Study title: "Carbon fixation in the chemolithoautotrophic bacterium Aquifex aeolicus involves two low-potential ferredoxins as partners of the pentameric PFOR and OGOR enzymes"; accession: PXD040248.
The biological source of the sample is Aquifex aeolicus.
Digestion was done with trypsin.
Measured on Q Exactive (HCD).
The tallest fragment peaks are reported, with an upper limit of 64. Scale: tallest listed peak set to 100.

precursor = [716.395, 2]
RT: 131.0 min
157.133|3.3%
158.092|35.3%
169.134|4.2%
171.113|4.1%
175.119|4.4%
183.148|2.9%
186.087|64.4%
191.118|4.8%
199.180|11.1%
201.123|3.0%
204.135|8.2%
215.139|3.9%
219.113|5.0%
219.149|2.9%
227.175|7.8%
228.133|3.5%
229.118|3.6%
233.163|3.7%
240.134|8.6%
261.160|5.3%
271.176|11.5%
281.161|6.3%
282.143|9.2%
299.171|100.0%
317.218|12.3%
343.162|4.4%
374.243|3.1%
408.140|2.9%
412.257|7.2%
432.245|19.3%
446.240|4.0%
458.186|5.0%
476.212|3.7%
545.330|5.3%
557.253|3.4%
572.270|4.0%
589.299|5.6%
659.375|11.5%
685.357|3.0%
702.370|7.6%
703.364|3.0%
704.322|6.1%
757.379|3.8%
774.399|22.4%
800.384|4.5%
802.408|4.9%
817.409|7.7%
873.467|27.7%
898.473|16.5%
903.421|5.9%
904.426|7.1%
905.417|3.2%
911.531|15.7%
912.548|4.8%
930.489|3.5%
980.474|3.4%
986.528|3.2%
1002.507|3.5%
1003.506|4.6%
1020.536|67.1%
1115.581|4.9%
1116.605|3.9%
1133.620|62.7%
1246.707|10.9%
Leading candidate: NAIIFVDNIDLGK
Reliability: confident, 99%
Other possibilities: -
Modified residues: none; Molecular formula: C65H106N16O20; Intensity explained: 77%; Protein match: Large ribosomal subunit protein uL4 (rplD, O66432); Protein positions: 110-122; Species: Aquifex aeolicus; Order not fixed by the main ion series: N1-A2, G12-K13
Fragment assignments: a2 (158.092) | internal LG (171.113) | b2 (186.087) | internal II-CO (199.180) | internal ID-CO (201.123) | y2 (204.135) | internal II (227.175) | internal NI (228.133) | internal ID (229.118) | internal IF-CO (233.163) | internal IF (261.160) | a3 (271.176) | b3-H2O (281.161) | b3-NH3 (282.143) | b3 (299.171) | y3 (317.218) | internal DNI (343.162) | internal IIF (374.243) | b4 (412.257) | y4 (432.245) | internal DNID (458.186) | internal FVDN (476.212) | y5 (545.330) | y6 (659.375) | y7-NH3 (757.379) | y7 (774.399) | y8 (873.467) | y9-NH3 (1003.506) | y9 (1020.536) | b10 (1115.581) | y10 (1133.620) | y11 (1246.707)